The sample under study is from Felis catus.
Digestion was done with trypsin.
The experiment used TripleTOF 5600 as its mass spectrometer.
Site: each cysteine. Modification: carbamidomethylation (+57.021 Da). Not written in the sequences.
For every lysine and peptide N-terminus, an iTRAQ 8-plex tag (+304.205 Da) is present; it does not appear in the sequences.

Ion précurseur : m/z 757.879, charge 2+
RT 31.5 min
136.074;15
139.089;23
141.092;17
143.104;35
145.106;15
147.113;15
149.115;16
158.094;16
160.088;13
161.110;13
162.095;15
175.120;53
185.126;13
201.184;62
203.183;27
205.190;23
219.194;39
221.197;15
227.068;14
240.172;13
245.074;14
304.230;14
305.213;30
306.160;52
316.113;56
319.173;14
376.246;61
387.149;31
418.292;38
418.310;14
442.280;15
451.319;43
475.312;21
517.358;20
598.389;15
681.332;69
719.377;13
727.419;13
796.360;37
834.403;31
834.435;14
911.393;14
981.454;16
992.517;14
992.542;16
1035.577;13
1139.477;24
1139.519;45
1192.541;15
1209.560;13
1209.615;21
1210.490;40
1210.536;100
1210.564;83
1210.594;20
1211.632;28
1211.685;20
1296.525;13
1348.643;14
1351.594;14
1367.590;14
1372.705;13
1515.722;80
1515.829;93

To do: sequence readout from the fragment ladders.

The neutral mass of the precursor (m/z 757.879, 2+) is 1513.743 Da.

y-ion series, C-terminus onward, starting at 19.018 (water plus a proton):
y1 175.120: +156.102 = R
y2 306.160: +131.040 = M
y? 681.332: +375.172 = an open gap
y? 796.360: +115.028 = D
y? 911.393: +115.033 = D
y? 1139.519: +228.126 = a gap consistent with D + L/I, or E + V
Subtracting the last y ion from MH+: 375.23 = A with the terminal +304.21

Start at 1.007 (a proton) and follow the b series from the N-terminus:
b1 376.246: +375.239 = A with the terminal +304.21
b2 475.312: +99.066 = V
b4 719.377: +244.065 = a gap consistent with D + E
b5 834.403: +115.026 = D

b 475.312 plus y 911.393 differs from the neutral mass plus two protons by 129.05 = E

These singly charged ions give only part of the sequence: AVEDD{375.172}MR.

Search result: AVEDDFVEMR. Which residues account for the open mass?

The gap of 375.172 is FVE, calculated 375.179.
The peptide's calculated mass is 1513.739 Da.

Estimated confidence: 0.90
Peaks accounted for:
  158.094 y1-NH3
  175.120 y1
  305.213 tag ion
  306.160 y2
  376.246 b1
  475.312 b2
  681.332 y5
  719.377 b4
  796.360 y6
  834.403 b5
  911.393 y7
  1139.519 y9
  1209.615 b8